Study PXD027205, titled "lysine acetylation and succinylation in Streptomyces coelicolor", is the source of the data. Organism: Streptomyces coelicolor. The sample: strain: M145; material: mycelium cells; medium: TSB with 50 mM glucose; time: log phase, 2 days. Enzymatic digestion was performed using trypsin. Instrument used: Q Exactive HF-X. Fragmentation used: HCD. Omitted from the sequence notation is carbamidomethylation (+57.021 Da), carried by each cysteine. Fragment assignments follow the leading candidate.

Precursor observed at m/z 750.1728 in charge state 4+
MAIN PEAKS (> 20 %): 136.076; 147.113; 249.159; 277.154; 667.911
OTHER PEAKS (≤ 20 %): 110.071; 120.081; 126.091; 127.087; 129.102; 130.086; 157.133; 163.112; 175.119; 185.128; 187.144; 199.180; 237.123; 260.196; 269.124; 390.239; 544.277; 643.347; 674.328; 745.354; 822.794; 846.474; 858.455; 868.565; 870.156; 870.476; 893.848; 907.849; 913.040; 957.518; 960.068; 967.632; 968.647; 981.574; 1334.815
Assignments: 147.113 y1, 260.196 y2, 187.144 y3^2+, 868.565 y7, 967.632 y8, 1334.815 y12, 667.911 y12^2+, 913.040 y16^2+, 981.574 y17^2+, 822.794 y22^3+, 846.474 y23^3+, 870.156 y24^3+, 907.849 y25^3+, 277.154 b2, 390.239 b3, 129.102 y1-H2O, 130.086 y1-NH3, 249.159 a2, 157.133 int(LA-CO), 185.128 int(LA), 269.124 int(PGN), 110.071 imm(H), 120.081 imm(F), 136.076 imm(Y)
Suggested sequence: YLLAASFGNVHGVYK[Carbamyl]PGNVVLRPELLK - 0.30